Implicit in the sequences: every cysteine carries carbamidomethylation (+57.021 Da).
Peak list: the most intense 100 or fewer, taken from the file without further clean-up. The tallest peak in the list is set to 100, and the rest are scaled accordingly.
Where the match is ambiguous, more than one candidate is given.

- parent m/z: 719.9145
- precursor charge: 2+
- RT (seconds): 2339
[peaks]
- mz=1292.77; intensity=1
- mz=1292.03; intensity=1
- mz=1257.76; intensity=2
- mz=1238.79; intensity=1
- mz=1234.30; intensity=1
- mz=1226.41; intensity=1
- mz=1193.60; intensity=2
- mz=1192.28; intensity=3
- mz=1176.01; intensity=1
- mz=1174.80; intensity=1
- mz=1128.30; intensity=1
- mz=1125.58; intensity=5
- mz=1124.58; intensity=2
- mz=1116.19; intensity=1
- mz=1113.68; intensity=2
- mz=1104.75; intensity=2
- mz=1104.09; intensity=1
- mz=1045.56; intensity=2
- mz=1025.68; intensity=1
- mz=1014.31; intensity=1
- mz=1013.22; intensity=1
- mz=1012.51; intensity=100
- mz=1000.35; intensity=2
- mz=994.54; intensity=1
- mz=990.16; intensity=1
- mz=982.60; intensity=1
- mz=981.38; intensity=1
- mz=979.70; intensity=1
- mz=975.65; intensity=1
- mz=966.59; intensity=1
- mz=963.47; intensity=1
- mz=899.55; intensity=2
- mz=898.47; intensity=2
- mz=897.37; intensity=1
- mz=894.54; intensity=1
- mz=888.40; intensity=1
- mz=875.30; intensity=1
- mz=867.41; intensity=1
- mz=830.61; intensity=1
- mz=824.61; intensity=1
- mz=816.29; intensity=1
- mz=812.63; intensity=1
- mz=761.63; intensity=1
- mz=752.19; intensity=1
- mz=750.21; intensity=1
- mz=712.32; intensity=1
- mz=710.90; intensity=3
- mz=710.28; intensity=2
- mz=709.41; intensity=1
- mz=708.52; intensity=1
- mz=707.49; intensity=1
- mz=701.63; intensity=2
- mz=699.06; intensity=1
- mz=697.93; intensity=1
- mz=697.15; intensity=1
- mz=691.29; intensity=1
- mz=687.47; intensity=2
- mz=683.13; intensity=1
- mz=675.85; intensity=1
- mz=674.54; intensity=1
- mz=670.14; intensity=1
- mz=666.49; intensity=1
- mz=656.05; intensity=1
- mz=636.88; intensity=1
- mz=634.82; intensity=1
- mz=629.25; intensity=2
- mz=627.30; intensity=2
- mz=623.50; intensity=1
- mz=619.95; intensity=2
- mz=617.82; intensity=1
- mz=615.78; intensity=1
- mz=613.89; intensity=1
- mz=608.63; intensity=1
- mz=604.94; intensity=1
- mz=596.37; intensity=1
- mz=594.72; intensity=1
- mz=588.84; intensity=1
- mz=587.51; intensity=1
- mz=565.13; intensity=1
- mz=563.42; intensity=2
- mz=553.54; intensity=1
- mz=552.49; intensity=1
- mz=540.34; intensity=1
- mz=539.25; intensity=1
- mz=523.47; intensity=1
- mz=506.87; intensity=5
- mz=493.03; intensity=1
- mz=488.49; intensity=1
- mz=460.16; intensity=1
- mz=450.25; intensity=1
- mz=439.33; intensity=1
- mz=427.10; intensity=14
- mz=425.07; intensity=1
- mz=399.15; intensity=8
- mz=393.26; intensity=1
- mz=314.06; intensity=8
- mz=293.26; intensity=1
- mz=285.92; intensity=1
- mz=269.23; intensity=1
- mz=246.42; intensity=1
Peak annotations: y6 at 687.47, y9 +PVE at 1012.51, y9(2+) at 506.87, y10 +I at 1125.58, y10(2+) at 563.42, y11(2+) +L at 619.95, b3 +AEL at 314.06, b4 +I at 427.10, b11 at 1193.60, a4 at 399.15, p-H2O(2+) at 710.90
Rank 1: AELIPVENLDVVK [99%]
PTMs: none; Molecular formula: C65H111N15O21; Calculated mass: 1437.8079 Da; Share of listed intensity explained: 63%; Bond coverage: 5 of 12; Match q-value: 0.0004; Protein match: NAD(P)H-dependent oxidoreductase subunit E (hndA_2, A0A1F2PKN6); Protein positions: 2-14; Species: Acetobacterium wieringae; Neutral mass: 1437.814 Da; Order not fixed by the main ion series: A1-E2, P5-E7, N8-V11, V12-K13

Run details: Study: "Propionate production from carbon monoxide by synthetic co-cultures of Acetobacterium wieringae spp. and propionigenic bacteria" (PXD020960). Organisms in this study: Acetobacterium wieringae and Anaerotignum neopropionicum DSM 3847. Conditions of this sample: strain: Acetobacterium wieringae strain JM + Anaerotignum neopropionicum DSM 3847; material: cell pellet; treatment: carbon monoxide with 20 mM acetate; medium: basal medium with 1 mM formate, 0.1 g/L yeast extract, 20 mM acetate, CO/N2/CO2 (50:30:20) headspace; time: day 15; extract: SDS lysate, in-gel trypsin digest; fraction: gel slice 2. The protein sample was treated with trypsin for digestion. MS instrument: LTQ Orbitrap | fragmentation: CID. Expect fragment mass errors of up to 0.5 m/z.